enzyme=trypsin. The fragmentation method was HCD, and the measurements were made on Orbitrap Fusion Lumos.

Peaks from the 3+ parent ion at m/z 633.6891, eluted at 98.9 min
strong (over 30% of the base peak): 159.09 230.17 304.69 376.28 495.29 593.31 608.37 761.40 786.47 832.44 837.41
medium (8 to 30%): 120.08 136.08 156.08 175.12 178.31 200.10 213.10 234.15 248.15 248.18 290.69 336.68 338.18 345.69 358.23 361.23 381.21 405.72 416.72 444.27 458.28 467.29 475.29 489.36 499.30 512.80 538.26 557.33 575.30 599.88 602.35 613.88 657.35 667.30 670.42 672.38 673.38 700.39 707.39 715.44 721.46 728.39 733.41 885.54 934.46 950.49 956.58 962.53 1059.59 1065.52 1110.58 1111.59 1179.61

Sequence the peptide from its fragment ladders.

Precursor m/z = 633.6891, charge = 3+, neutral mass = 1898.045 Da.

In the y series, reading runs from the C-terminus and begins at water plus a proton (19.018):
y1 175.12: +156.10 = R
y2 338.18: +163.06 = Y
y4 538.26: +200.08 = a gap that could be A + E
y5 667.30: +129.04 = E
y7 837.41: +170.11 = a gap that could be A + V, or G + L/I
y8 950.49: +113.08 = L/I
y9 1065.52: +115.03 = D
MH+ - last y ion: 833.53 = a gap (residues unknown)

b-ion series, N-terminus onward, starting at 1.007 (a proton):
b1 358.23: +357.22 = Q with the terminal +229.16
b2 495.29: +137.06 = H
b3 608.37: +113.08 = L/I
b4 721.46: +113.09 = L/I

The complement of y 1065.52 lies 113.08 from b 721.46: L/I

Result: [+229.1629]-QHLLLDL[gap 170.11]E[gap 200.08]YR, incomplete where a mass is shown. Read L as L or I.

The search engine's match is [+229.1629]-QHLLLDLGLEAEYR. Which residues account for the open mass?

170.11 = GL (calculated 170.106)
200.08 = AE (calculated 200.080)
Calculated mass 1898.046 Da; observed 1898.045 Da.

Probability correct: 99%
Fragment matches: 175.12: y(1), 338.18: y(2), 538.26: y(4), 667.30: y(5), 837.41: y(7), 950.49: y(8), 1065.52: y(9), 358.23: b(1), 495.29: b(2), 248.15: b(2)²⁺, 608.37: b(3), 304.69: b(3)²⁺, 721.46: b(4), 361.23: b(4)²⁺, 475.29: b(6)²⁺, 467.29: a(2), 136.08: Imm-Y, 230.17: cleaved tag